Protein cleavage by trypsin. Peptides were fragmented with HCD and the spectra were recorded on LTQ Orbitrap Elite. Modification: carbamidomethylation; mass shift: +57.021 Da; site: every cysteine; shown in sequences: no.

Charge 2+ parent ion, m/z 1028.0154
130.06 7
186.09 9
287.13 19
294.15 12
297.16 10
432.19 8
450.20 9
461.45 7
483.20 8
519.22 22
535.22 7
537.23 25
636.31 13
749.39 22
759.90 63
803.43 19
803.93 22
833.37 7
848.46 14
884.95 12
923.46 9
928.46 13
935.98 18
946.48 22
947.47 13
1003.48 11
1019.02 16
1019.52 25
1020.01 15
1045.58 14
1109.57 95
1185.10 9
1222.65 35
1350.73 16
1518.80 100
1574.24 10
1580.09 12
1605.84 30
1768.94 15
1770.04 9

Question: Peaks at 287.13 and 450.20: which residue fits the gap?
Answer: The spacing of 163.07 matches tyrosine (Y), whose residue mass is 163.06.

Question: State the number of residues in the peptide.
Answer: Its length is 18 residues.

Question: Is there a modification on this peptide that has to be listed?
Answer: Yes, this peptide carries succinylation on K16 and oxidation on M17.

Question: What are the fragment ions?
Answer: y2 (294.15); y4 (636.31); y5 (749.39); y6 (848.46); y9 (1109.57); y10 (1222.65); y11 (1350.73); y13 (1518.80); y13 2+ (759.90); y14 (1605.84); y14 2+ (803.43); y15 2+ (884.95); b2 (186.09); b3 (287.13); b4 (450.20); b5 (537.23); b8 (833.37); b9 (946.48); b10 (1003.48); b4-H2O (432.19); b5-H2O (519.22); b9-H2O (928.46); precursor-H2O 2+ (1019.02); precursor-NH3 2+ (1019.52); internal PAQ (297.16); y14 2+ isotope (803.93)

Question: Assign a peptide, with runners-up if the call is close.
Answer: GQTYSPAQIGGFVLNK(succ)M(ox)K 99%

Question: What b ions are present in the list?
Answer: b2, b3, b4, b5, b8, b9 and b10.